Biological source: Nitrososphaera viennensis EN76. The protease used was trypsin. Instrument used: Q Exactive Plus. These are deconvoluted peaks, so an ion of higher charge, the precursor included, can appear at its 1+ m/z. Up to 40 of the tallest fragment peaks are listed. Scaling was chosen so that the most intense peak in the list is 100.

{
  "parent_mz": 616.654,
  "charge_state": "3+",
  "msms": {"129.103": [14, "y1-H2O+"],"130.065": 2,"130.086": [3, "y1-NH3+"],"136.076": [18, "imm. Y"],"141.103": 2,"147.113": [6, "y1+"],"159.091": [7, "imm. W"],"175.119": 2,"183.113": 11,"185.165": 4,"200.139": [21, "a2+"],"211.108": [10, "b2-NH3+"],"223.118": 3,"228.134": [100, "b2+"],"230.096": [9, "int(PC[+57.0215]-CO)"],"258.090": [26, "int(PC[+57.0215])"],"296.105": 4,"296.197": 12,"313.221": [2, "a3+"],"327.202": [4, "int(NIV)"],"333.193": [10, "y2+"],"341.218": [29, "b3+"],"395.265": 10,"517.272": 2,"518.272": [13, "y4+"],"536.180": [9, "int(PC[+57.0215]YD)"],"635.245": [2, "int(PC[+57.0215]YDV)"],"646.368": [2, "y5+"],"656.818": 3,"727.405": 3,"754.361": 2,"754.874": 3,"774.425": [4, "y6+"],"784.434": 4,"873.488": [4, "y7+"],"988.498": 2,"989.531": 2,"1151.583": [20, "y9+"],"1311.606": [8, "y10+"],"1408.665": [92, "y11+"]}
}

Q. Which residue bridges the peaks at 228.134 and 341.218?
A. Here the gap is 113.084, a match for leucine or isoleucine (L/I) with its residue mass of 113.084.

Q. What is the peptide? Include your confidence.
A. INIVPC[+57.0215]YDVQKGQWK
Assignment confidence: firm

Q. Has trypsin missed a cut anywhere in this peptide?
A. 1, C-terminal to K11.

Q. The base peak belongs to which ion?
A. For m/z 228.134, the assignment is b2+: the first 2 residues (IN), charge 1+.

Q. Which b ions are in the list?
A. b2 and b3.